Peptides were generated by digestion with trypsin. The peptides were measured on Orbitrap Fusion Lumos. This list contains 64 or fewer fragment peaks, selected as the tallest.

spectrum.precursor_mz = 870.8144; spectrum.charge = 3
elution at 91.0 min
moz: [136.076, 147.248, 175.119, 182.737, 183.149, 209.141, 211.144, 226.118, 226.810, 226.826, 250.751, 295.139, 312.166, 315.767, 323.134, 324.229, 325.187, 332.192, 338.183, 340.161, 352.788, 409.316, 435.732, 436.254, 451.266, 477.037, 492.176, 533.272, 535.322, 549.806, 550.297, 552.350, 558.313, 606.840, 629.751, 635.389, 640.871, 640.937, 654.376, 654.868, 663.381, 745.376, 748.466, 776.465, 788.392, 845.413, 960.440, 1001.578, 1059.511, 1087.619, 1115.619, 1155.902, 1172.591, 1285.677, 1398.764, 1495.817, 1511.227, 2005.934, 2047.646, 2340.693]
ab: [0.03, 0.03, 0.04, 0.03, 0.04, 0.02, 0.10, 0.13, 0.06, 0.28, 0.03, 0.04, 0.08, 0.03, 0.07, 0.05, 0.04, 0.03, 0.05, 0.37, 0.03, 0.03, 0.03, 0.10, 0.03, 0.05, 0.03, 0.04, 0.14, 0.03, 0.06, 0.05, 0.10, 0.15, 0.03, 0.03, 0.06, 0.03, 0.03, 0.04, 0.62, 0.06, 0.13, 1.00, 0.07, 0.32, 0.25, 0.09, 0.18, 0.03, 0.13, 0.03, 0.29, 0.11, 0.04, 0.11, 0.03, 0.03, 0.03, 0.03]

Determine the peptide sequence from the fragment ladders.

Taking the precursor at m/z 870.8144 with its charge of 3+, we get a neutral mass of 2609.421 Da.

y series, read from the C-terminus, starting from water plus a proton (19.018):
y1 175.119: +156.101 = R
y2 338.183: +163.064 = Y
y3 451.266: +113.083 = L/I
y ion 788.392: +337.126 = a gap, left open
y ion 845.413: +57.021 = G
y ion 960.440: +115.027 = D
y ion 1059.511: +99.071 = V
y ion 1172.591: +113.080 = L/I
y ion 1285.677: +113.086 = L/I
y ion 1398.764: +113.087 = L/I
y ion 1495.817: +97.053 = P
From the end of the y ladder to the whole peptide (MH+): 1114.61 = a gap, left open

Here is the b series, read from the N-terminus and starting from a proton (1.007):
b1 436.254: +435.247 = M with the terminal +304.21
b2 535.322: +99.068 = V
b3 663.381: +128.059 = Q
b4 776.465: +113.084 = L/I
b6 1001.578: +225.113 = a gap consistent with P + Q
b7 1115.619: +114.041 = N

That gives (tmtpro)-MVQL<gap 225.113>NPLLLVDG<gap 337.126>LYR; these steps do not settle the rest. Read L as L or I.

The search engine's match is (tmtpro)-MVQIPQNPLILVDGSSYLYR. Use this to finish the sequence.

Gap 225.113 -> PQ (225.111)
Gap 337.126 -> SSY (337.127)
The peptide's calculated mass is 2609.421 Da.

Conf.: 0.99
Fragment matches:
b4: 776.47
b3: 663.38
int(PQN): 340.16
y7: 845.41
y10: 1172.59
y8: 960.44
y9: 1059.51
b2: 535.32
a4: 748.47
b7: 1115.62
int(PQ): 226.12
y13: 1495.82
y11: 1285.68
b1: 436.25
int(IP): 211.14
b6: 1001.58
y6: 788.39
int(PQNPL): 550.30
int(PLI): 324.23
y2: 338.18
y1: 175.12
int(IP-CO): 183.15
y12: 1398.76
int(NPL): 325.19
a3: 635.39
a7: 1087.62
immonium Y: 136.08
y3: 451.27